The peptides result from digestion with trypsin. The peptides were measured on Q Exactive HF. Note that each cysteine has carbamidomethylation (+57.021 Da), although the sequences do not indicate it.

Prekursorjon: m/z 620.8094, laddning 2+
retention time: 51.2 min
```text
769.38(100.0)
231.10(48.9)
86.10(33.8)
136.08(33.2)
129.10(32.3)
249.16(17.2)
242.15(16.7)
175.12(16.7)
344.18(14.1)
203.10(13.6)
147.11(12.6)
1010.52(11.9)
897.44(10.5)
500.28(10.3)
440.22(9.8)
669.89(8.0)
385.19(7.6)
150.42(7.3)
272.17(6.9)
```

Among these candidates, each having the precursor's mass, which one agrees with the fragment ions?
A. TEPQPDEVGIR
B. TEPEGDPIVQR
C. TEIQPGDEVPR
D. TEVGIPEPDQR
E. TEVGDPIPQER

C
Matched fragment ions of the b and y series: 3 for A, 3 for B, 9 for C, 4 for D and 3 for E.

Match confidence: high
Matched peaks: 769.38 = y7, 231.10 = b2, 86.10 = Imm-L/I, 242.15 = internal-IQ, 175.12 = y1, 344.18 = b3, 203.10 = a2, 1010.52 = y9, 897.44 = y8, 500.28 = y4, 440.22 = y8-H2O 2+, 385.19 = y7 2+, 272.17 = y2